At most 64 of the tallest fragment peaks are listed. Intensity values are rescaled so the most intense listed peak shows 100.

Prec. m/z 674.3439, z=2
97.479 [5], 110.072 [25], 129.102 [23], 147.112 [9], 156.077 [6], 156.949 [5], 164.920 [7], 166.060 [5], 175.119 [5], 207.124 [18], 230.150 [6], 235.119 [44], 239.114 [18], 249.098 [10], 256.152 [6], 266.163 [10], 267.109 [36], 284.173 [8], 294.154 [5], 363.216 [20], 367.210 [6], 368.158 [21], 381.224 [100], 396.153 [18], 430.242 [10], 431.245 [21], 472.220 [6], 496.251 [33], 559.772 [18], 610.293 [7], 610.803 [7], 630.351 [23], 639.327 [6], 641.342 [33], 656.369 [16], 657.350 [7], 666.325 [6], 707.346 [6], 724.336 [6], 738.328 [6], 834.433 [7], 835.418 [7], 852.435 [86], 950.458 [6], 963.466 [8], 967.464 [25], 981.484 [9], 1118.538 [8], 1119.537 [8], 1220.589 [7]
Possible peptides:
#1 KTHEPNPYPHK [99%]
Mods: none | Theoretical neutral mass: 1346.6731 Da | Precursor mass error: +0.1 ppm | Share of listed intensity explained: 76% | Backbone bonds with an ion: 8 of 10 | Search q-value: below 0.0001 | Organism: Saccharomyces cerevisiae | Residues whose order the peaks leave open: P5-N6, P7-Y8
Marked peaks: 381.22 y3 | 852.44 y7 | 235.12 internal PH | 267.11 internal HE | 641.34 y5 | 496.25 b4 | 967.46 b8 | 110.07 Imm-H | 129.10 y1-H2O | 368.16 internal THE | 363.22 y3-H2O | 239.11 internal TH | 207.12 internal PH-CO | 559.77 y9²⁺ | 266.16 y2-H2O | 249.10 internal HE-H2O | 147.11 y1 | 981.48 y8 | 963.47 y8-H2O | 284.17 y2 | 1119.54 y9 isotope | 1118.54 y9 | 610.29 y10²⁺ | 835.42 y7-NH3 | 707.35 b6 | 230.15 b2 | 472.22 internal PNPY | 367.21 b3

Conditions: Source organism: Saccharomyces cerevisiae. Conditions of this sample: material: whole cell lysate, affinity pulldown eluate; medium: YPD; time: mid-exponential phase. The protease used was trypsin. These spectra were measured on Q Exactive.